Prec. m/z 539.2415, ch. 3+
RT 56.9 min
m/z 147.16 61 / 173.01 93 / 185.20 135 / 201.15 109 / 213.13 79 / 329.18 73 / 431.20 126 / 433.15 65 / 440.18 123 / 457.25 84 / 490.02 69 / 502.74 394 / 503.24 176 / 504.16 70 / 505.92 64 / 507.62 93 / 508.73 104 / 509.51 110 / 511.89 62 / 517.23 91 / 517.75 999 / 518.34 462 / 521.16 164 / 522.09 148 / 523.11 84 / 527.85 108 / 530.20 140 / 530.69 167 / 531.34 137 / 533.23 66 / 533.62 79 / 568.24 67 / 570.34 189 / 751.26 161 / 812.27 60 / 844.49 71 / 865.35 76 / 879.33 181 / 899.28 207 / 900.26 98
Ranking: {"KAEQLM(ox)SDENC(cam)FK": "90%"}
Chemical formula: C66H106N18O25S2
Monoisotopic mass: 1614.7018 Da
Precursor mass error: +0.5 ppm
Measured neutral mass: 1614.703 Da
Matched peaks:
147.16  y1
329.18  b3
440.18  b4-NH3
457.25  b4
568.24  y4
570.34  b5
812.27  y6
899.28  y7
900.26  y7 M+1

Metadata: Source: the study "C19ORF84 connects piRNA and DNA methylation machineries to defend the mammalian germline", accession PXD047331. Material from Mus musculus was analysed. Proteolytic enzyme: trypsin. Spectra were recorded on Orbitrap Fusion Lumos using HCD fragmentation. Fragment tolerance: 0.5 m/z.